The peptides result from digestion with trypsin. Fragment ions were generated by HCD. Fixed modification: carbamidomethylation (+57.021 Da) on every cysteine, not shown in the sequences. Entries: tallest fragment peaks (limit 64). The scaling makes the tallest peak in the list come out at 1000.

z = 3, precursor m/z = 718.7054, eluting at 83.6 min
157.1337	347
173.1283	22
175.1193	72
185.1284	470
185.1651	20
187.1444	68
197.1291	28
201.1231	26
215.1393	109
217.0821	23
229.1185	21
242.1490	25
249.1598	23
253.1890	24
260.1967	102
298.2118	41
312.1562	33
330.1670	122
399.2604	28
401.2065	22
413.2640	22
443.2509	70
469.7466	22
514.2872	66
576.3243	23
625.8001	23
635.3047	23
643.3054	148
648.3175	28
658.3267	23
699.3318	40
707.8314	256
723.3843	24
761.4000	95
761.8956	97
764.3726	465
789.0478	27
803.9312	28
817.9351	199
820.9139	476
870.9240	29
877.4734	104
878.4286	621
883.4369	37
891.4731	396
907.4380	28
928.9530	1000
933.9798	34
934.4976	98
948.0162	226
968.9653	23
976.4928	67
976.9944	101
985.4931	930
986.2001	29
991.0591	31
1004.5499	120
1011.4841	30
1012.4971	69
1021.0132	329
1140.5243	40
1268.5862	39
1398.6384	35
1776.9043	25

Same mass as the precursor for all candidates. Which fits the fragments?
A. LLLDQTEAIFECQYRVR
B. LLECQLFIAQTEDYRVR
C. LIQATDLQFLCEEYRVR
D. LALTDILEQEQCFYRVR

LALTDILEQEQCFYRVR, labeled D.

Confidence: secure, 99%
Peak assignments:
- a2, 157.1337
- y1, 175.1193
- b2, 185.1284
- LT-CO internal, 187.1444
- LT-H2O internal, 197.1291
- DI-CO internal, 201.1231
- LT internal, 215.1393
- TD internal, 217.0821
- DI internal, 229.1185
- b3, 298.2118
- LTD-H2O internal, 312.1562
- LTD internal, 330.1670
- b4, 399.2604
- ALTD internal, 401.2065
- y3-NH3, 413.2640
- LTDI internal, 443.2509
- b5, 514.2872
- y4-NH3, 576.3243
- y9++, 643.3054
- y10++, 707.8314
- y11++, 764.3726
- y12++, 820.9139
- y13++, 878.4286
- y14++, 928.9530
- y15-H2O++, 976.4928
- y15-H2O++ isotope, 976.9944
- y15++, 985.4931
- y7-NH3, 1011.4841
- y16-NH3++, 1012.4971
- y16++, 1021.0132
- y8-NH3, 1140.5243
- y9-NH3, 1268.5862